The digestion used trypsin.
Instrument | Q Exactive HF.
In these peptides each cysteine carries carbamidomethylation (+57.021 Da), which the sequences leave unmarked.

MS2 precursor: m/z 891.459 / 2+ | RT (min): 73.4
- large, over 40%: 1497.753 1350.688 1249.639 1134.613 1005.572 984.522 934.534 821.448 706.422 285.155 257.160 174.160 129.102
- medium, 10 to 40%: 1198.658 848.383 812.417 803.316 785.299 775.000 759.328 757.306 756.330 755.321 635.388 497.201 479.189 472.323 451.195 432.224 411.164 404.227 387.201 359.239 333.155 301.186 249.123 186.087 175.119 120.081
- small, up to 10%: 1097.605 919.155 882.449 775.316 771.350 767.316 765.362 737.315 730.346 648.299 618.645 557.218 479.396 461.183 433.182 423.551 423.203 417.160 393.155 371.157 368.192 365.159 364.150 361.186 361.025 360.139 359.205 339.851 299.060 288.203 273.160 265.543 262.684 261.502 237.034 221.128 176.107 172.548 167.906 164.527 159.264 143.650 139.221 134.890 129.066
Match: AGGVFTDEAIDAYIALR (99%)
Bond coverage: 15 of 16
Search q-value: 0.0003
Interpreted peaks:
mz,ion
120.081,immonium F
129.066,b2
175.119,y1
186.087,b3
221.128,internal-FT-CO
249.123,internal-FT
257.160,a4
285.155,b4
288.203,y2
359.239,y3
361.186,internal-GGVF
364.150,internal-FTD
404.227,a5
417.160,internal-TDEA
432.224,b5
472.323,y4
635.388,y5
648.299,b7
706.422,y6
759.328,b8-H2O
821.448,y7
848.383,b9
882.449,prec-H2O 2+
934.534,y8
1005.572,y9
1134.613,y10
1249.639,y11
1350.688,y12
1497.753,y13